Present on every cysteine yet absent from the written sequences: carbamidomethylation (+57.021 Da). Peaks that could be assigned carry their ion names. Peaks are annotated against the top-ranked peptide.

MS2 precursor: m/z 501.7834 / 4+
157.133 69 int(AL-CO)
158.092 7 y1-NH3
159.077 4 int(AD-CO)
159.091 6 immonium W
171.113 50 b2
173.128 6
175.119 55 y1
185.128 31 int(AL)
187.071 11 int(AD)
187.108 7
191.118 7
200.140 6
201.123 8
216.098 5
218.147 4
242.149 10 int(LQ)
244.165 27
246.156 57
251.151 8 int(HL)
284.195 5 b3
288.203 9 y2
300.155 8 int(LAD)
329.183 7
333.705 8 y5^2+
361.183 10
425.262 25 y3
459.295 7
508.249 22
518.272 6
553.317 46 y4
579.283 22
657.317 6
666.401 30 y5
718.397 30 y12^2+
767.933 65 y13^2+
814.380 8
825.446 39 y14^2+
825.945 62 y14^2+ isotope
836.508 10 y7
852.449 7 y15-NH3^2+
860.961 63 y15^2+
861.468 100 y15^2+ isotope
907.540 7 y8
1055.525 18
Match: VALADVGRWEAGLLQHLR
Conf.: very high
PTMs: none; Molecular formula: C90H146N28O24; Theoretical neutral mass: 2003.1065 Da; Error: -1.0 ppm; Backbone bonds with an ion: 12 of 17; Observed mass: 2003.104 Da; Residues whose order the peaks leave open: V1-A2, G7-E10, G12-L13

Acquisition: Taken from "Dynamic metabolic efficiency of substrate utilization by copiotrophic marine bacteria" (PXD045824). The study covers Alteromonas macleodii and Ruegeria pomeroyi DSS-3. Conditions of this sample: strain: DSS-3; material: cells; medium: glucose + acetate. Digestion was done with trypsin. Source instrument: Orbitrap Fusion.